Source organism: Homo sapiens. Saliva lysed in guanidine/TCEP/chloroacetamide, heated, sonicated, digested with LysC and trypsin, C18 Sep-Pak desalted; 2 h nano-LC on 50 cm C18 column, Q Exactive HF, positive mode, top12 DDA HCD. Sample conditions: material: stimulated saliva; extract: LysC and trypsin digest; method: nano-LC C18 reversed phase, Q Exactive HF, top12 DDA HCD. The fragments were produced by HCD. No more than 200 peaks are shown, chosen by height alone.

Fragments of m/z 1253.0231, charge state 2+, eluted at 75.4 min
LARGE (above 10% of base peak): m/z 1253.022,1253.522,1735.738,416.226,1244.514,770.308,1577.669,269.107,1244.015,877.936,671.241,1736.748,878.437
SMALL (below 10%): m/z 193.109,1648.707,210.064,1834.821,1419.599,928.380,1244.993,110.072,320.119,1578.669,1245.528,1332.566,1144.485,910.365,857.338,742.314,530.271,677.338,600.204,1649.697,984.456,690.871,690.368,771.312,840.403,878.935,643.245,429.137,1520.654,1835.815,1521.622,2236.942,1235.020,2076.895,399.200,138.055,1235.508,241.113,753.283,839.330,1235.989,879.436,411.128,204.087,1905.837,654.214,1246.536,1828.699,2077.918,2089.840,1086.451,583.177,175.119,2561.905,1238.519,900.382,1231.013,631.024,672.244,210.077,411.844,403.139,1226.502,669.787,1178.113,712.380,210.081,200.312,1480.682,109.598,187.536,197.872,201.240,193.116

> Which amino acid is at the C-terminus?
That is arginine (R).

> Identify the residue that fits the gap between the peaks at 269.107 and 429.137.
The interval measures 160.030 and matches cysteine (C) with carbamidomethylation, residue mass 160.031.

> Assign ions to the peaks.
175.119 = y1 +R, 416.226 = y4 +PGS, 530.271 = y5 +N, 677.338 = y6 +F, 840.403 = y7 +Y, 984.456 = y9 +GS, 1144.485 = y10 +C[Carbamidomethyl], 1332.566 = y12 +ST, 1419.599 = y13 +S, 1520.654 = y14 +T, 1577.669 = y15 +G, 1648.707 = y16 +A, 1735.738 = y17 +S, 1834.821 = y18 +V, 1905.837 = y19 +A, 2076.895 = y21 +GN, 2236.942 = y22 +C[Carbamidomethyl], 269.107 = b2 +HM, 429.137 = b3 +C[Carbamidomethyl], 600.204 = b5 +GN, 671.241 = b6 +A, 770.308 = b7 +V, 857.338 = b8 +S, 928.380 = b9 +A, 1086.451 = b11 +GT, 1828.699 = b18, 2089.840 = b20 +FN, 399.200 = y4-NH3, 411.128 = b3-H2O, 583.177 = b5-NH3, 654.214 = b6-NH3, 753.283 = b7-NH3, 839.330 = b8-H2O, 910.365 = b9-H2O, 241.113 = a2, 643.245 = a6, 742.314 = a7, 900.382 = a9, 1244.015 = parent-H2O²⁺, 1253.022 = parent²⁺, 403.139 = internal-C[Carbamidomethyl]GNA, 110.072 = H immonium, 672.244 = b6 iso1, 771.312 = b7 iso1, 1244.514 = parent-H2O²⁺ iso1, 1253.522 = parent²⁺ iso1, 1578.669 = y15 iso1, 1649.697 = y16 iso1, 1736.748 = y17 iso1, 1835.815 = y18 iso1

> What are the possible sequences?
HMC[Carbamidomethyl]GNAVSAGTSSTC[Carbamidomethyl]GSYFNPGSR, confident, 99%

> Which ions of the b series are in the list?
b2, b3, b5, b6, b7, b8, b9, b11, b18 and b20.